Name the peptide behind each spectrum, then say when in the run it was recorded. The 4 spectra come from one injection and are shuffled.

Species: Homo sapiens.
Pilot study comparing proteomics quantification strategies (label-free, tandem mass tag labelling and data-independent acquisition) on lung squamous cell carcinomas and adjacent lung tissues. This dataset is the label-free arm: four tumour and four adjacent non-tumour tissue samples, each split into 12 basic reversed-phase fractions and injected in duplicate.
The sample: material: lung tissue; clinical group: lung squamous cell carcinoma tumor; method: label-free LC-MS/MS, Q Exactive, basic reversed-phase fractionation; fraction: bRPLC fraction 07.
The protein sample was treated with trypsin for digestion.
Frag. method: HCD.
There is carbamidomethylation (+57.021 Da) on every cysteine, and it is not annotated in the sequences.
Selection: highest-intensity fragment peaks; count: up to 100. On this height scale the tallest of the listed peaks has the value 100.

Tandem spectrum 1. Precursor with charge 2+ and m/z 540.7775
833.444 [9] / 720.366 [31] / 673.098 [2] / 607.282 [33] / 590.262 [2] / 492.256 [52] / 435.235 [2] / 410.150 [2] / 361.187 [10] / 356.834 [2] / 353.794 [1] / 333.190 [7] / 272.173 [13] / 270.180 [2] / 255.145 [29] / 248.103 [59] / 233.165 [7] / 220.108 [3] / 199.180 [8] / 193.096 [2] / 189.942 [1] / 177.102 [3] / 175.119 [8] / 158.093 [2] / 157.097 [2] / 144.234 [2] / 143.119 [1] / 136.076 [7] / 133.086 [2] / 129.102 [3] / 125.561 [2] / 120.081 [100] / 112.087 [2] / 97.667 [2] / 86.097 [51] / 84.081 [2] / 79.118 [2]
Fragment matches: 175.119 is y1 +R, 272.173 is y2 +P, 435.235 is y3 +Y, 492.256 is y4 +G, 607.282 is y5 +D, 720.366 is y6 +I, 833.444 is y7 +L, 248.103 is b2 +(+43.01)-GF, 361.187 is b3 +L, 158.093 is y1-NH3, 255.145 is y2-NH3, 590.262 is y5-NH3, 220.108 is a2, 333.190 is a3, 86.097 is imm. L/I, 112.087 is imm. R-NH3, 120.081 is imm. F, 136.076 is imm. Y
Candidate: (+43.01)-GFLIDGYPR
Reliability: confident, 99%
Lower-ranked matches: none found
Eluted at 53.9 min

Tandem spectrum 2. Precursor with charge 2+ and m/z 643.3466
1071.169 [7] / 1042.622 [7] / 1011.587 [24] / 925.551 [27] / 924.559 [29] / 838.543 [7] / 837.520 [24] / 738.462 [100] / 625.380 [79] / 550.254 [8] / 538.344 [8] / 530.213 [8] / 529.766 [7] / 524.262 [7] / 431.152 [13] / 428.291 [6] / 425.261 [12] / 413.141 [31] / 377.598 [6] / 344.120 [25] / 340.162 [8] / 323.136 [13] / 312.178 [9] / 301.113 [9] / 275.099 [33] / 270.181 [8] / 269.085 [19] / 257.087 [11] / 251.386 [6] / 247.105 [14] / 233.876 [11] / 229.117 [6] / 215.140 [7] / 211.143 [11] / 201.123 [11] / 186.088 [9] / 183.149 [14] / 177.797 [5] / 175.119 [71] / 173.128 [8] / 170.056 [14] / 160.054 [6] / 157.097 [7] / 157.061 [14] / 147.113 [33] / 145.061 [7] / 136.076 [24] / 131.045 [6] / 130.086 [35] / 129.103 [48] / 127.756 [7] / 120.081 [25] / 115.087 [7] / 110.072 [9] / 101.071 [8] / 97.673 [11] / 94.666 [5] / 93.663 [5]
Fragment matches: 175.119 is y1 +R, 312.178 is y2 +H, 425.261 is y3 +L, 538.344 is y4 +L, 625.380 is y5 +S, 738.462 is y6 +L, 837.520 is y7 +V, 924.559 is y8 +S, 1011.587 is y9 +S, 131.045 is b1 +(+43.01)-S, 275.099 is b3 +GS, 170.056 is b2-H2O, 257.087 is b3-H2O, 344.120 is b4-H2O, 431.152 is b5-H2O, 530.213 is b6-H2O, 247.105 is a3, 145.061 is internal GS, 173.128 is internal LS-CO, 201.123 is internal LS, 110.072 is imm. H
Candidate: (+43.01)-SGSSSVLSLLHR
Reliability: confident, 99%
Lower-ranked matches: none found
Eluted at 41.6 min

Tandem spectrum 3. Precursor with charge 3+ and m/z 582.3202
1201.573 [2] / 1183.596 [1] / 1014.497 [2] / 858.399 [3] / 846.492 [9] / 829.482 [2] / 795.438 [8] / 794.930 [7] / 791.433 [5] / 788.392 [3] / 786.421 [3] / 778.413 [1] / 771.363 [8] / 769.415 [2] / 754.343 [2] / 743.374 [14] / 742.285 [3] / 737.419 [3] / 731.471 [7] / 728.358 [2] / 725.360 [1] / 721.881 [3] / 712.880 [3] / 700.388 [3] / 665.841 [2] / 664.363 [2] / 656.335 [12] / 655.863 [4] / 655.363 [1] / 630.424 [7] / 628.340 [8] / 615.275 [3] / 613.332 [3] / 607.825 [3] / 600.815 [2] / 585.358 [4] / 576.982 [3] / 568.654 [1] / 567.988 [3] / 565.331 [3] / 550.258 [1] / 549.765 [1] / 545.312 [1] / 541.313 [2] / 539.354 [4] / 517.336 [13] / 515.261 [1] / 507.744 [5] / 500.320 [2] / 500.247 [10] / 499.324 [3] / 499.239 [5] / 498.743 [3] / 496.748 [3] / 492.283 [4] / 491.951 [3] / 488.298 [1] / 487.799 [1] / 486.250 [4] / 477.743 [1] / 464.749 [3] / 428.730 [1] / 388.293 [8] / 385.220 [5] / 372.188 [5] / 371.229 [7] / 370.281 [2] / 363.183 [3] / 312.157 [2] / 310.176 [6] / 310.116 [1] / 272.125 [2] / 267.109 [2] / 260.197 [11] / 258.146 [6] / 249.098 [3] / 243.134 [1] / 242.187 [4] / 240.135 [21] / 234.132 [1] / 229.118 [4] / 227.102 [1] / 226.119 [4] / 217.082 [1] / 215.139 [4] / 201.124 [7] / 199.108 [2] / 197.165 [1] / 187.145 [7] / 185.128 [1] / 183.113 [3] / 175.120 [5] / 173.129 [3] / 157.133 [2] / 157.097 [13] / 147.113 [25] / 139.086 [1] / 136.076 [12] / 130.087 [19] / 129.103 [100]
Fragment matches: 147.113 is y1 +K, 260.197 is y2 +L, 388.293 is y3 +K, 517.336 is y4 +E, 630.424 is y5 +I, 731.471 is y6 +T, 846.492 is y7 +D, 487.799 is y8++ +K, 545.312 is y9++ +D, 737.419 is y12++ +LRD, 491.951 is y12+++, 794.930 is y13++ +D, 157.097 is b1 +(+43.01)-L, 272.125 is b2 +D, 541.313 is b4 +LR, 656.335 is b5 +D, 771.363 is b6 +D, 1014.497 is b8 +KD, 507.744 is b8++, 743.374 is b12++, 130.087 is y1-NH3, 242.187 is y2-H2O, 370.281 is y3-H2O, 499.324 is y4-H2O, 829.482 is y7-NH3, 786.421 is y13-NH3++, 754.343 is b6-NH3, 498.743 is b8-H2O++, 499.239 is b8-NH3++, 549.765 is b9-NH3++, 129.103 is a1, 628.340 is a5, 187.145 is internal TI-CO, 201.124 is internal DL-CO, 215.139 is internal TI, 217.082 is internal DT, 229.118 is internal DL, 240.135 is internal EK-H2O, 243.134 is internal IE, 258.146 is internal EK, 371.229 is internal IEK, 385.220 is internal DLR, 500.247 is internal DLRD, 515.261 is internal RDDK, 488.298 is y8++ isotope, 492.283 is y12+++ isotope, 795.438 is y13++ isotope
Candidate: (+43.01)-LDLRDDKDTIEKLK
Reliability: confident, 99%
Lower-ranked matches: none found
Eluted at 27.4 min

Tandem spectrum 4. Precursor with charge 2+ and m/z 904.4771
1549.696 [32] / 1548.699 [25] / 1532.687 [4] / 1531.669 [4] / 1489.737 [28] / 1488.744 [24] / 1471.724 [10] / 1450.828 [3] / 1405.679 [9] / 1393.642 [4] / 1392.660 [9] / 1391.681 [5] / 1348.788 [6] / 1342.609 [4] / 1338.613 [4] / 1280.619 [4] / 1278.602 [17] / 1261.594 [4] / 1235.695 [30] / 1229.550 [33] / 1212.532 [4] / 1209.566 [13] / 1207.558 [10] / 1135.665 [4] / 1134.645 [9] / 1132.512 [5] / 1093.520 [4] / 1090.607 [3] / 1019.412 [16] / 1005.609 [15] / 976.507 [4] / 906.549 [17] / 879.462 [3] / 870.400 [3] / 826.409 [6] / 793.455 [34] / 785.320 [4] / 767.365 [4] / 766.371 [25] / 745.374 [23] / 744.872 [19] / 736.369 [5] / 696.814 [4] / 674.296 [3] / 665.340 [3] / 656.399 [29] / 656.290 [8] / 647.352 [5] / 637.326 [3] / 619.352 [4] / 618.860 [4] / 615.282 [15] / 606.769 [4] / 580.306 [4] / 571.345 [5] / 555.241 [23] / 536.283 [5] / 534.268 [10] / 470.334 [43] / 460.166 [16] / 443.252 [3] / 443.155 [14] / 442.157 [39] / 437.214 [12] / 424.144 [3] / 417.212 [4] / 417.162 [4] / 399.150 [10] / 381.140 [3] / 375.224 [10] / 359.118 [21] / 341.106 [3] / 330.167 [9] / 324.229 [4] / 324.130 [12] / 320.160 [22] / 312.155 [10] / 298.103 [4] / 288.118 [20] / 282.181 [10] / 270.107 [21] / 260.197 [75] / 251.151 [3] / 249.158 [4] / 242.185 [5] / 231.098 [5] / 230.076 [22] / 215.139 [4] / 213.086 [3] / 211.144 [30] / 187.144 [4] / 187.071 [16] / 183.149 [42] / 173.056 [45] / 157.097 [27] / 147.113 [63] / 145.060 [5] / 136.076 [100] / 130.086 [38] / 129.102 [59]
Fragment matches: 147.113 is y1 +K, 260.197 is y2 +I, 470.334 is y4 +PI, 656.399 is y6 +GE, 793.455 is y7 +H, 906.549 is y8 +I, 1005.609 is y9 +V, 1134.645 is y10 +E, 1235.695 is y11 +T, 1348.788 is y12 +I, 173.056 is b1 +(+43.01)-E, 230.076 is b2 +G, 359.118 is b3 +E, 460.166 is b4 +T, 674.296 is b6 +IT, 1209.566 is b11, 1338.613 is b12 +E, 129.102 is y1-H2O, 130.086 is y1-NH3, 242.185 is y2-H2O, 341.106 is b3-H2O, 442.157 is b4-H2O, 555.241 is b5-H2O, 656.290 is b6-H2O, 785.320 is b7-H2O, 145.060 is a1, 270.107 is internal GET-H2O, 288.118 is internal GET, 312.155 is internal TEV-H2O, 324.130 is internal HGE, 324.229 is internal PII, 330.167 is internal TEV, 437.214 is internal IHGE, 443.252 is internal ITEV
Candidate: (+43.01)-EGETITEVIHGEPIIK
Reliability: confident, 99%
Lower-ranked matches: none found
Eluted at 47.1 min